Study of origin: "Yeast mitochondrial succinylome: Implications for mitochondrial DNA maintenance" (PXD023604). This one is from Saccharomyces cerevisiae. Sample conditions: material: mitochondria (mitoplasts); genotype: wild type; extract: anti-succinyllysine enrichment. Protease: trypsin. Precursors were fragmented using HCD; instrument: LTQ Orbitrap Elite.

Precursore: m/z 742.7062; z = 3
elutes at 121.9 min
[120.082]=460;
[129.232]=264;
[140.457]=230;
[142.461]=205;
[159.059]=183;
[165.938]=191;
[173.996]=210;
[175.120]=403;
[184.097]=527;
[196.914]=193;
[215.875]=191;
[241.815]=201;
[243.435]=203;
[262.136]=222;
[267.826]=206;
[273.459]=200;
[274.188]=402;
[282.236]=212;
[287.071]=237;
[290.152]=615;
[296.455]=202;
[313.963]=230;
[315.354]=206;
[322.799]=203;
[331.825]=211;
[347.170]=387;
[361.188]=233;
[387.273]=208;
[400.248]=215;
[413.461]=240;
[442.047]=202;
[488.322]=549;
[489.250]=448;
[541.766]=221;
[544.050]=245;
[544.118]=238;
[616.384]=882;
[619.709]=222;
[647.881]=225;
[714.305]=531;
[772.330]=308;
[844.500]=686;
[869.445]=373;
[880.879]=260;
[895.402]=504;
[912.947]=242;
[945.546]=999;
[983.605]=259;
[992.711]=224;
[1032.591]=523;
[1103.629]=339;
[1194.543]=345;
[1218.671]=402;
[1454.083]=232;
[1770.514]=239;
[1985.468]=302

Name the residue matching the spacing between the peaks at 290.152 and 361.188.
It works out to 71.036, which fits alanine (A) (residue mass 71.037).

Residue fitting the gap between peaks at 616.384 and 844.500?
The gap amounts to 228.116; the matching residue is lysine (K) with succinylation at residue mass 228.111.

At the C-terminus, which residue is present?
Residue: arginine (R).

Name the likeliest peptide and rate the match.
AAFAQFGSDLDASTK(succ)QTLVR (probable)

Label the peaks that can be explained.
175.120: y1 +R, 274.188: y2 +V, 387.273: y3 +L, 488.322: y4 +T, 616.384: y5 +Q, 844.500: y6 +K(succ), 945.546: y7 +T, 1032.591: y8 +S, 1103.629: y9 +A, 869.445: y15++, 290.152: b3 +AAF, 361.188: b4 +A, 489.250: b5 +Q, 895.402: b9, 1194.543: b12 +LDA, 120.082: F immonium

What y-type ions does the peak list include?
y1, y2, y3, y4, y5, y6, y7, y8, y9 and y15.

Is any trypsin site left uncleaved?
None present.

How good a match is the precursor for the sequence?
With a calculated m/z of 742.7061, the error comes to +0.2 ppm.